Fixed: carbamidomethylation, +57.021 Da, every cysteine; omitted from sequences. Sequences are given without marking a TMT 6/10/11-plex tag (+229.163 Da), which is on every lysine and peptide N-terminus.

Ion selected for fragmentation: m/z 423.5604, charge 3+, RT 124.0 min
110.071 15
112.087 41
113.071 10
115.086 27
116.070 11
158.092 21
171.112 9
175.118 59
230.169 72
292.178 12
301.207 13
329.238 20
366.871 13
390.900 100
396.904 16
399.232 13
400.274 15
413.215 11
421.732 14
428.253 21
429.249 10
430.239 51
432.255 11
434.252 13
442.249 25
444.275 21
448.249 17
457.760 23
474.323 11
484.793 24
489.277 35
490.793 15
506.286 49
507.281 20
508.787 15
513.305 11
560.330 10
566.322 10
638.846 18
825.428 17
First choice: VAGS[Phospho]RGGSLR (0.99)
Modified residues: phosphorylation on S4 | Formula: C46[13C]4H91N17[15N]O18P | Calculated monoisotopic mass: 1267.6601 Da | Precursor error: -0.6 ppm | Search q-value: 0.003 | From protein: Uncharacterized protein (CHLRE_01g025400v5, A0A2K3E6E5) | Protein positions: 2-11 | Precursor neutral mass: 1267.659 Da | Order not shown by the fragments: G3-R5, G7-L9
Annotation:
| m/z | ion |
|---|---|
| 175.118 | y1 |
| 432.255 | y4 |
| 489.277 | y5 |
| 329.238 | b1 |
| 400.274 | b2 |
| 158.092 | y1-NH3 |
| 421.732 | y9-H3PO4++ |
| 442.249 | b8-H3PO4++ |
| 390.900 | p-H3PO4+++ |
| 112.087 | immonium R-NH3 |
| 230.169 | cleaved tag |

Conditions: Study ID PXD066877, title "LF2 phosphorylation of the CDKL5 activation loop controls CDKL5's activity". Source species: Chlamydomonas reinhardtii. Sample details: method: TMT 6-plex, Q Exactive Plus. The protease here was trypsin. The technique used to fragment the peptides was HCD.